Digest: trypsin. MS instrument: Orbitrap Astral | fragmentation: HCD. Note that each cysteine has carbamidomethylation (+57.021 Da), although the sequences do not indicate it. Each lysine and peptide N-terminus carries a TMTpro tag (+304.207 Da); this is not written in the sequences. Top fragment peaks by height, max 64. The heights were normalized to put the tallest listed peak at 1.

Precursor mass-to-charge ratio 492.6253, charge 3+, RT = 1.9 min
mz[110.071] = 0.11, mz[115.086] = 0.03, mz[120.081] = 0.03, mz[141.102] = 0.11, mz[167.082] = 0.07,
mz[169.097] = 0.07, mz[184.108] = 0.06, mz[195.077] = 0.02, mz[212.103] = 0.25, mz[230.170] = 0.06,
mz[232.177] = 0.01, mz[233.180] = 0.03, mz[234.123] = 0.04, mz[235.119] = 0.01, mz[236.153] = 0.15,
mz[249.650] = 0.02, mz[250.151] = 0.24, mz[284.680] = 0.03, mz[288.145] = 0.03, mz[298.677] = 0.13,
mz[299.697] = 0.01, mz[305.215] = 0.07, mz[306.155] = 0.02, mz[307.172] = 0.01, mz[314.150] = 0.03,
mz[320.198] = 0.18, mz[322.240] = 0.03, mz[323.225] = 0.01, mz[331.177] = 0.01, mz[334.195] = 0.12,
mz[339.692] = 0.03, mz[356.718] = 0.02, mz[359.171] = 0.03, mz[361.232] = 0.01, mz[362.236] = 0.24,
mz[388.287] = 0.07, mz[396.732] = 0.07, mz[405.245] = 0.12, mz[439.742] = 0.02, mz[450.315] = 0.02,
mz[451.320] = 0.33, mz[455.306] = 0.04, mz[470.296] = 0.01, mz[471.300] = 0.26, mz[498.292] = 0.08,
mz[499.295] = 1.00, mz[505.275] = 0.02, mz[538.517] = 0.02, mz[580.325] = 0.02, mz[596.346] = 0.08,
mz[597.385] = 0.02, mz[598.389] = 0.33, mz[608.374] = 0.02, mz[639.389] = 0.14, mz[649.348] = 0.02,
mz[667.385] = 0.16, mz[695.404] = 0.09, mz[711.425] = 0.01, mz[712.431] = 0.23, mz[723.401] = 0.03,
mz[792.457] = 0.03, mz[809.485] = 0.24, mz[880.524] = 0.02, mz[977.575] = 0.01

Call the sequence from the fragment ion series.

The precursor m/z of 492.6253 at charge 3+ translates to a neutral mass of 1474.854 Da.

Beginning at water plus a proton (19.018), read the y ions from the C-terminus:
y1 451.320: +432.302 = K(+304.21)
y2 598.389: +147.069 = F
y3 712.431: +114.042 = N
y4 809.485: +97.054 = P
y5 880.524: +71.039 = A
y6 977.575: +97.051 = P
From the final y ion to the full peptide (MH+): 498.29 = a mass that would fit G + H, after taking off the terminal +304.21

b series from the N-terminal end, starting value H+ (1.007):
b1 362.236: +361.229 = G with the terminal +304.21
b2 499.295: +137.059 = H
b3 596.346: +97.051 = P
b4 667.385: +71.039 = A

Answer: the peptide is GHPAPNFK, with calculated mass 1474.854 Da.

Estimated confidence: very high
Peak annotations: b2 (499.30) | y1 (451.32) | y2 (598.39) | a2 (471.30) | internal PN (212.10) | b1 (362.24) | b2++ (250.15) | y4 (809.49) | y3 (712.43) | b4 (667.39) | a4 (639.39) | b3++ (298.68) | b4++ (334.20) | y4++ (405.25) | internal PA-CO (141.10) | immonium H (110.07) | y3-NH3 (695.40) | b3 (596.35) | whole tag (305.22) | y4-NH3++ (396.73) | internal PA (169.10) | internal PN-CO (184.11) | internal PNF (359.17) | immonium F (120.08) | y4-NH3 (792.46) | y5 (880.52) | internal HPA (306.16) | b6++ (439.74) | y3++ (356.72) | y6 (977.58) | internal HP (235.12) | y2++ (299.70)